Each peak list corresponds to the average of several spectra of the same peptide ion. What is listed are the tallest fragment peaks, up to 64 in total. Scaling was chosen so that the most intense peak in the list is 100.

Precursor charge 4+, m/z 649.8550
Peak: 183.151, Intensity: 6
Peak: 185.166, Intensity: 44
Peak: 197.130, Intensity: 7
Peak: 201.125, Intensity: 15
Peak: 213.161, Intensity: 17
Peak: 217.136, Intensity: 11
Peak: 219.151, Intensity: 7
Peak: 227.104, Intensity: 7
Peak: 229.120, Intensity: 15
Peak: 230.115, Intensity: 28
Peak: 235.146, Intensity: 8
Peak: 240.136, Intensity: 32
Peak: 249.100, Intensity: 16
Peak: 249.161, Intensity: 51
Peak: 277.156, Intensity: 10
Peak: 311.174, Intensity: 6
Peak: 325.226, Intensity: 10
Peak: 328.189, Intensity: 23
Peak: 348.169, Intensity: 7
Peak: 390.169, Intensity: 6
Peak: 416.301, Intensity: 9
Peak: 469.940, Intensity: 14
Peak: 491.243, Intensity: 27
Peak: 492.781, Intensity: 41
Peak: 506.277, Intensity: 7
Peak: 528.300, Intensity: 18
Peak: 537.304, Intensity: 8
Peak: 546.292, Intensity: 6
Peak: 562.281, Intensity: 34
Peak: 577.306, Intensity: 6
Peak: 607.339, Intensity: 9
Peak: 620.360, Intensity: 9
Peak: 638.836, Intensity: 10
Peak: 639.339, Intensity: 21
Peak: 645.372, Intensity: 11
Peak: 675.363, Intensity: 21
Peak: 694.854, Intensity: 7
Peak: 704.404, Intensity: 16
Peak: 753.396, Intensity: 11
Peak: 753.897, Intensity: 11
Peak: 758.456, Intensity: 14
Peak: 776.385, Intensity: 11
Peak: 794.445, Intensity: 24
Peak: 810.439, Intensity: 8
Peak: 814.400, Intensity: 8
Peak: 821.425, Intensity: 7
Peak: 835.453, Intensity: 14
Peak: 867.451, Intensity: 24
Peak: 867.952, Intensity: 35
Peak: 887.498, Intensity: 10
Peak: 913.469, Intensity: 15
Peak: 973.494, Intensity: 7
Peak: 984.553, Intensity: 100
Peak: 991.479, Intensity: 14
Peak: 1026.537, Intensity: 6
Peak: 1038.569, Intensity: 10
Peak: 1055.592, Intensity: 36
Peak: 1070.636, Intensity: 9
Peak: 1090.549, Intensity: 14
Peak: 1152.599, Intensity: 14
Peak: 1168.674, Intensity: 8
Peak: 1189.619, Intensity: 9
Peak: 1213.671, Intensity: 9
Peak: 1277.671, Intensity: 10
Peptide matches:
1. YIDEDGAKVVVPAAIAPEINDKIR 99%
Molecular formula: C116H190N30O37 | Explained intensity: 44% | Cleavages seen: 12 of 23 | Protein: D-alanine--D-alanine ligase A (ddlA, P0A6J8) | Location: 260-283 | Stretches of unproven order: Y1-I2, D3-V9, P12-A13, N20-D21, K22-R24
Peaks accounted for:
- 984.553: y8
- 249.161: a2
- 492.781: y8^2+
- 1055.592: y9
- 240.136: int. PAA
- 528.300: y9^2+
- 704.404: y13^2+
- 229.120: int. ID
- 201.125: int. ID-28
- 1090.549: b10
- 469.940: y13^3+
- 991.479: b9
- 758.456: y6
- 645.372: y5
- 887.498: y7
- 277.156: b2
- 1189.619: b11
- 620.360: y11^2+
- 416.301: y3
- 1168.674: y10
- 197.130: int. VP
- 227.104: int. PE

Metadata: Derived from Escherichia coli. Fragmentation | HCD.